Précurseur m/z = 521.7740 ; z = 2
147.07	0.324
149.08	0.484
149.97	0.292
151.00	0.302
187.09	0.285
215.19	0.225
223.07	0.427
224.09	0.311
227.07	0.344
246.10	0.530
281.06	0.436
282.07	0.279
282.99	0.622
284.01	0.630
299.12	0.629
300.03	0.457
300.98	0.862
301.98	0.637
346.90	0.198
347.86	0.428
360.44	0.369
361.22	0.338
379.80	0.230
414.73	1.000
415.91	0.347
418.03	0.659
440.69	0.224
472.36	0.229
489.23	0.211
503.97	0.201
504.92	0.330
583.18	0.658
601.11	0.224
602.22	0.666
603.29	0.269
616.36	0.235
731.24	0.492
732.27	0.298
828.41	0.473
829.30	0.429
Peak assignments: nothing assigned
Potential peptides: no reliable match
Observed mass: 1041.533 Da

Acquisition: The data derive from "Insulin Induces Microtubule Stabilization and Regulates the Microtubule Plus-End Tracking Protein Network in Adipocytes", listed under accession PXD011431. The study's record names Rattus norvegicus and Mus musculus. Fragment masses are of low resolution, good to about 0.5 m/z.